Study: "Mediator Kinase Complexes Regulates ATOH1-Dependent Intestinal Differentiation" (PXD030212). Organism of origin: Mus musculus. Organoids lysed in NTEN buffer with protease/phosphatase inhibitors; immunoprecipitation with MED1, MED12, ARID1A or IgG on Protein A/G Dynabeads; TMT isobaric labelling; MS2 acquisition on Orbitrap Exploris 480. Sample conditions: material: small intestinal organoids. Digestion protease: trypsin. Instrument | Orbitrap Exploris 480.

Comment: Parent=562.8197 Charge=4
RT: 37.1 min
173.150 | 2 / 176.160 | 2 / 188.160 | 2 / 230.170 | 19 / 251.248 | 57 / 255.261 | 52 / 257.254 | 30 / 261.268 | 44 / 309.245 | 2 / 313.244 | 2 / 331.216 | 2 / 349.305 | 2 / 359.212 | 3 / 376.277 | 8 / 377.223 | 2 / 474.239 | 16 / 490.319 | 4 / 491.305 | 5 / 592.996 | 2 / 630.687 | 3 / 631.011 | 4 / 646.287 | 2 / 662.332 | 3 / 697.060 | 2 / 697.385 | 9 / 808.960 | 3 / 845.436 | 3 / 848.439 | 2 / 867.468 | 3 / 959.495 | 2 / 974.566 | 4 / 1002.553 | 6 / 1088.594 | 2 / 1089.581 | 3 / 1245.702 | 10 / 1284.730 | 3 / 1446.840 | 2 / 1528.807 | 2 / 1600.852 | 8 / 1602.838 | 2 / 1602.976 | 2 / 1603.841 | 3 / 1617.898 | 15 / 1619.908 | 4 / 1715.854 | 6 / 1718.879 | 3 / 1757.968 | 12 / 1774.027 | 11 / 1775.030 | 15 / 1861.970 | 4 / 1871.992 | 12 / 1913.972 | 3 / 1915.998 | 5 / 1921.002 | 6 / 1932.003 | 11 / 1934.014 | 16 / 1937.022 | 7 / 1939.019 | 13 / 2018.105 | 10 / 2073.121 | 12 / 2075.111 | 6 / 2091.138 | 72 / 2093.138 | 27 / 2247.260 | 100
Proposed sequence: [+229.1629]-EDGN[+0.9840]K[+229.1629]PGK[+229.1629]EDNK[+229.1629] - 0.30
Precursor neutral mass: 2247.250 Da
Fragment annotation: 376.277: y1 +K[+229.1629]; 490.319: y2 +N; 1245.702: y7; 1602.976: y8 +K[+229.1629]; 1775.030: y10 +GN[+0.9840]; 630.687: y11^3 +D; 359.212: b1 +[+229.1629]-E; 474.239: b2 +D; 646.287: b4 +GN[+0.9840]; 331.216: a1; 230.170: cleaved tag